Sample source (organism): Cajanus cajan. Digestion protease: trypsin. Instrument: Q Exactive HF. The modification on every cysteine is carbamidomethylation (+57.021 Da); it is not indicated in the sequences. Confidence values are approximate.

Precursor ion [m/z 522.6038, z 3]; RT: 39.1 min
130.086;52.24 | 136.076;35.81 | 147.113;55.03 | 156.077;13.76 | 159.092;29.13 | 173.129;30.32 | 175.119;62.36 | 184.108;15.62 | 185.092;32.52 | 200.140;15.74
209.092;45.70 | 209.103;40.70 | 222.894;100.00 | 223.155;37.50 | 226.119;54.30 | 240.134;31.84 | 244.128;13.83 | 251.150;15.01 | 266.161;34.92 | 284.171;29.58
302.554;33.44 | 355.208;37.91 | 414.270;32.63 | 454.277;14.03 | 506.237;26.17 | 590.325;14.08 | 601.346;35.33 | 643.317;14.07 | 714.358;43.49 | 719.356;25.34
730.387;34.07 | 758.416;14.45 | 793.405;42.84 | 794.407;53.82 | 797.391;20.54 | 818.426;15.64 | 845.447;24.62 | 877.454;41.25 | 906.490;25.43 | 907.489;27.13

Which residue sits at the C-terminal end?
It is lysine (K).

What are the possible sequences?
{"DKTSEKFEFVAHK": "confident"}

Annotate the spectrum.
  147.113 y1
  284.171 y2
  355.208 y3
  454.277 y4
  601.346 y5
  730.387 y6
  877.454 y7
  244.128 b2
  130.086 y1-NH3
  266.161 y2-H2O
  226.119 b2-H2O

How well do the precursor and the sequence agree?
Computed m/z 522.6035, giving +0.6 ppm error.